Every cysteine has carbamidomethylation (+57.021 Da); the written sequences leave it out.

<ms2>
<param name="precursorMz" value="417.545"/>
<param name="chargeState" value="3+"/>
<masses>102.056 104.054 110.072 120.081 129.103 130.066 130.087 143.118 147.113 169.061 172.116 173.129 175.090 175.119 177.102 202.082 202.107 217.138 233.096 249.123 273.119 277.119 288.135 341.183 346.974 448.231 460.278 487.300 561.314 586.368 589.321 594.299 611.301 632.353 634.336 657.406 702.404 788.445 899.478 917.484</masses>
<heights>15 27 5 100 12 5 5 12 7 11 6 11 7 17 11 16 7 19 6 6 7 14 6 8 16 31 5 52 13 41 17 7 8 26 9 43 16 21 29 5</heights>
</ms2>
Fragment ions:
- 102.056: a1
- 104.054: immonium M
- 120.081: immonium F
- 129.103: y1-H2O
- 130.087: y1-NH3
- 147.113: y1
- 169.061: b2-H2O
- 249.123: internal-FE-CO
- 277.119: internal-FE
- 487.300: y4
- 586.368: y5
- 657.406: y6
- 788.445: y7
- 899.478: y8-H2O
- 917.484: y8
Call: EGFEMAVSRPK (confidence 99%)
Modifications: none
Elemental formula: C54H87N15O17S
Calculated mass: 1249.6125 Da
Cleavages seen: 6 of 10
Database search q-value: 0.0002
Measured neutral mass: 1249.613 Da

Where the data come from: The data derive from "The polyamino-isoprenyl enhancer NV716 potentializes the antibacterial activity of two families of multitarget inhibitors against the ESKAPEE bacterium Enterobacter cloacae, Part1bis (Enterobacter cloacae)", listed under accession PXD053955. Biological source: Enterobacter cloacae. Sample conditions: strain: ATCC 23355; material: cell lysate; extract: streptavidin enrichment of click-labelled proteins. Protein cleavage by trypsin. Run on Q Exactive Plus. The peak lists were processed by MaxQuant, which moves fragments of known charge to their 1+ m/z.